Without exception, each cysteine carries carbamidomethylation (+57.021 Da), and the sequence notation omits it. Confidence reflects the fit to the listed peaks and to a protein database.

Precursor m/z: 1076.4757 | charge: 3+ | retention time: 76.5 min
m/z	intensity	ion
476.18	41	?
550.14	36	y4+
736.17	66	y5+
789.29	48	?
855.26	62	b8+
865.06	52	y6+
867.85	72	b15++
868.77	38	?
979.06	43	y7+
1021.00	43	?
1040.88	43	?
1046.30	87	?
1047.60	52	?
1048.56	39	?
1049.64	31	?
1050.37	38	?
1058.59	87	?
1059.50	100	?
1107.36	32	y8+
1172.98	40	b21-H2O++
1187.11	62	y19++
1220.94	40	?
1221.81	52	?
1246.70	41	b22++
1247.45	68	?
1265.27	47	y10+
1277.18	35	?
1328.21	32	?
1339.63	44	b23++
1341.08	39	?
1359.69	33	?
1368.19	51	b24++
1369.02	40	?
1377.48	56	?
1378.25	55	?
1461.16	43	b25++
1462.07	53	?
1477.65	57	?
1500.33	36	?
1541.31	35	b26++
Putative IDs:
- DPTQQTAIDNFM[Oxidation]VQELDGTQNEWGWCK, probable, 90%
Elemental formula: C138H203N37O49S2
Monoisotopic mass: 3226.3972 Da
Mass error: +2.5 ppm
Cleavages seen: 11 of 26
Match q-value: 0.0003

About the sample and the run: enzyme=trypsin. Acquired with CID fragmentation. Fragment tolerance: 0.5 m/z.